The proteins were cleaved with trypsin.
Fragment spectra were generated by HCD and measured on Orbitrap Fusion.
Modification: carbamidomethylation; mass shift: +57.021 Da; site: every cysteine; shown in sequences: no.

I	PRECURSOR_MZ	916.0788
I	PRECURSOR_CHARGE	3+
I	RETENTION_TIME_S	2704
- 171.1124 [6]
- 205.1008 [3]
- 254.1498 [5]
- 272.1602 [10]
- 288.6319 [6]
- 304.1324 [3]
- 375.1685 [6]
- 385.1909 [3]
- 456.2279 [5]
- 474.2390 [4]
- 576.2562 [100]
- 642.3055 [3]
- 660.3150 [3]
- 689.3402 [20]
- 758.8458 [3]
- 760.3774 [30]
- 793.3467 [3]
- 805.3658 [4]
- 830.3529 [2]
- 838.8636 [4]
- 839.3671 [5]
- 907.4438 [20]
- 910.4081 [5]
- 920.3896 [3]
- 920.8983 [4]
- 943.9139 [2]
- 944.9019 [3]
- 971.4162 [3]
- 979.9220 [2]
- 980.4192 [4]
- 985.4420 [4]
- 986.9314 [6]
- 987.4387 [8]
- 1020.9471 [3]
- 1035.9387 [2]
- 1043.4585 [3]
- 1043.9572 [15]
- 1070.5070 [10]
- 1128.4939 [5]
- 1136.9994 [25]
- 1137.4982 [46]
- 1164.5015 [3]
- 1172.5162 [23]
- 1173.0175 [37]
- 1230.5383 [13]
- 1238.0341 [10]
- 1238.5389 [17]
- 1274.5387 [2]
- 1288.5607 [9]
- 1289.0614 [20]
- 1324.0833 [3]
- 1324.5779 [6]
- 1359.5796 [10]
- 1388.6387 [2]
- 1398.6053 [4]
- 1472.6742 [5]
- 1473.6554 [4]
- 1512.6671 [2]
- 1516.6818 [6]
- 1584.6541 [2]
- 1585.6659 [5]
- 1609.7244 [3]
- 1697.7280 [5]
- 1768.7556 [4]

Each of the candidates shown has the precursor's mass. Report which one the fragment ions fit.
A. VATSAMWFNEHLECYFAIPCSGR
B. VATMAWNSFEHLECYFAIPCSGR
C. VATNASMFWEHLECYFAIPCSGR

Option B, VATMAWNSFEHLECYFAIPCSGR. Match counts for b and y ions: 22 for A, 27 for B and 22 for C.

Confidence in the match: almost certain
Annotated peaks: [(576.2562, "y5"), (288.6319, "y5++"), (689.3402, "y6"), (760.3774, "y7"), (907.4438, "y8"), (1070.5070, "y9"), (1230.5383, "y10"), (1359.5796, "y11"), (1472.6742, "y12"), (1609.7244, "y13"), (805.3658, "y13++"), (986.9314, "y16++"), (1043.9572, "y17++"), (1136.9994, "y18++"), (1172.5162, "y19++"), (1238.0341, "y20++"), (1288.5607, "y21++"), (1324.0833, "y22++"), (171.1124, "b2"), (272.1602, "b3"), (474.2390, "b5"), (660.3150, "b6"), (1137.4982, "b10"), (1516.6818, "b13"), (758.8458, "b13++"), (838.8636, "b14++"), (920.3896, "b15++"), (1128.4939, "y18-NH3++"), (254.1498, "b3-H2O"), (385.1909, "b4-H2O"), (456.2279, "b5-H2O"), (642.3055, "b6-H2O"), (830.3529, "b14-NH3++"), (910.4081, "p-NH3+++"), (304.1324, "int(ATM)"), (375.1685, "int(ATMA)"), (839.3671, "b14++ M+1"), (920.8983, "b15++ M+1"), (987.4387, "y16++ M+1"), (1173.0175, "y19++ M+1"), (1238.5389, "y20++ M+1"), (1289.0614, "y21++ M+1"), (1324.5779, "y22++ M+1")]